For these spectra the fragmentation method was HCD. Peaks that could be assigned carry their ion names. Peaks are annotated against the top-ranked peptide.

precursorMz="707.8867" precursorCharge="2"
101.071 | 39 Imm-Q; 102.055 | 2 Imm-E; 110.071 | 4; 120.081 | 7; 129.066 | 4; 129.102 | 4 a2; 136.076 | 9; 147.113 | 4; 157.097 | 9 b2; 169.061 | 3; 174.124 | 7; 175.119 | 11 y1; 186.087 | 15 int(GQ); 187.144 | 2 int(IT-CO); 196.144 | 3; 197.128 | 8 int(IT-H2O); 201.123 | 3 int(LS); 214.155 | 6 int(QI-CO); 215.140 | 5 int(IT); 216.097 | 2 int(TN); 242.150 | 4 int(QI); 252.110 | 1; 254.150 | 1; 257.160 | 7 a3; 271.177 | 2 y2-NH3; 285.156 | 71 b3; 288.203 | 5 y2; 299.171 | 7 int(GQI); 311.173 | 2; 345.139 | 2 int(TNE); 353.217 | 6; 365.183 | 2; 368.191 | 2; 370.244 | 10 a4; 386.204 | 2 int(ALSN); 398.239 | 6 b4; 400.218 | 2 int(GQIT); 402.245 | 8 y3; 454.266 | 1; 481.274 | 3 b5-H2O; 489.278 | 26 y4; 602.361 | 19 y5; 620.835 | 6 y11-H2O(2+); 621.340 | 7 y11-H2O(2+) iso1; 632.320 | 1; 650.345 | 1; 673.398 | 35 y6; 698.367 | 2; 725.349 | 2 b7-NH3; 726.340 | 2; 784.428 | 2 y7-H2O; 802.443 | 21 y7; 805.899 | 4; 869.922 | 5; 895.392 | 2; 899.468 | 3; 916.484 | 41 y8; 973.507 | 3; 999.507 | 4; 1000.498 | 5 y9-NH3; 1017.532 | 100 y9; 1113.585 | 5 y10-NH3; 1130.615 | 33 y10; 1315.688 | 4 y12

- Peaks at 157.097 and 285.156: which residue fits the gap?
  A gap of 128.059 fits glutamine (Q), residue mass 128.059.

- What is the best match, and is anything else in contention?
  VGQITNEALSNIR (prob. 99%)

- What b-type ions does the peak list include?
  b2, b3 and b4.

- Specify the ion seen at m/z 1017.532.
  The peak at m/z 1017.532 is assigned to y9, which represents the last 9 residues (TNEALSNIR), charge 1+.